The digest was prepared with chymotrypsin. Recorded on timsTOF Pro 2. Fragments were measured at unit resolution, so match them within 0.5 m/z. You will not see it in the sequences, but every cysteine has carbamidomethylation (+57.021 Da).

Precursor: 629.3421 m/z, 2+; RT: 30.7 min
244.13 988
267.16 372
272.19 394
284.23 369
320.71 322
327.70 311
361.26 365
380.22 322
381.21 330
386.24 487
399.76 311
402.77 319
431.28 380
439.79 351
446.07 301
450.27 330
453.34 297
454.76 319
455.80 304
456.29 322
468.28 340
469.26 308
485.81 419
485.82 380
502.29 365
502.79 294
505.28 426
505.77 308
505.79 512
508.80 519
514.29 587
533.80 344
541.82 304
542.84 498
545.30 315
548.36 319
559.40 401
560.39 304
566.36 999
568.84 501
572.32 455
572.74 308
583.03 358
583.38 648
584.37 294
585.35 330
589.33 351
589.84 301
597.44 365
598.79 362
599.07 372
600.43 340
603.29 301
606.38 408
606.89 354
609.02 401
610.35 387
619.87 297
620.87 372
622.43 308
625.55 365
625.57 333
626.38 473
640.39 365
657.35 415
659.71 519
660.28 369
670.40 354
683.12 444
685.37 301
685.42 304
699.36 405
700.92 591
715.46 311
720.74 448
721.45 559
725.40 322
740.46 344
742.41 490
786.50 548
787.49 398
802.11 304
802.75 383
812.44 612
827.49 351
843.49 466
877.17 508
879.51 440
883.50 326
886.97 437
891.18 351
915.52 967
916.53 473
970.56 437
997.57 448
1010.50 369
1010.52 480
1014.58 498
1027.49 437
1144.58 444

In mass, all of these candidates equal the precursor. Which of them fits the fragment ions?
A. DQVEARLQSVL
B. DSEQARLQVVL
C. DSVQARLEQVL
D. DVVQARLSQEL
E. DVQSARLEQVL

A; DQVEARLQSVL.

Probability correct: 0.99
Ions assigned: b2 (244.13); y5 (559.40); precursor-H2O(2+) (619.87); b6 (699.36); y6 (715.46); y7 (786.50); b7 (812.44); y8 (915.52); y8+i (916.53); y9 (1014.58); b9 (1027.49)